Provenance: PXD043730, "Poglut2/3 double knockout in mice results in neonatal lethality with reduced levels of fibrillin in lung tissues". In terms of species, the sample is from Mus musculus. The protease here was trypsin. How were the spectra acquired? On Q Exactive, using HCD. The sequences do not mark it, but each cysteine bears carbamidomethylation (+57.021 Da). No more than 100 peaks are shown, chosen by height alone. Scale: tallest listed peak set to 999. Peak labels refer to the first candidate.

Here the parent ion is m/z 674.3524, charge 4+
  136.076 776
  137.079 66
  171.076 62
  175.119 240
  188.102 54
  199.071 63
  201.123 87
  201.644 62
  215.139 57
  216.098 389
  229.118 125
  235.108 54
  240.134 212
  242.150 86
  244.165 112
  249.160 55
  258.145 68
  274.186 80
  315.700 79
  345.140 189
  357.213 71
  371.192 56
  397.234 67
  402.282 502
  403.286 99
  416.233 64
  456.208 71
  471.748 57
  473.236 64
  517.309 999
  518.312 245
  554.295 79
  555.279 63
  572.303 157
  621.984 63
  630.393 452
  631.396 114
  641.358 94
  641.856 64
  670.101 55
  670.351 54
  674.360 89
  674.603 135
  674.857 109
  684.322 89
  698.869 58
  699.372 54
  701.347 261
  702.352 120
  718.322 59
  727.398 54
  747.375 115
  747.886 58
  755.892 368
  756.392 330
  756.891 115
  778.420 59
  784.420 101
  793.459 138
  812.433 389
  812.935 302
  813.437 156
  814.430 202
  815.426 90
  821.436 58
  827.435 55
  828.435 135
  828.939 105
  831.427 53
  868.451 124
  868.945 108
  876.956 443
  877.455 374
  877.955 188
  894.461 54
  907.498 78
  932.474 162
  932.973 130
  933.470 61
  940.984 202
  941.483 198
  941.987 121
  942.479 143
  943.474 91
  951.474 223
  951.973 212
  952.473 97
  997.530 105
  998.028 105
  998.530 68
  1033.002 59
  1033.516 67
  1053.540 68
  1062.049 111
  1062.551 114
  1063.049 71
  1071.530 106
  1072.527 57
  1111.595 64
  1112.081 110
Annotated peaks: -
Best hit: unidentified
Neutral mass: 2693.380 Da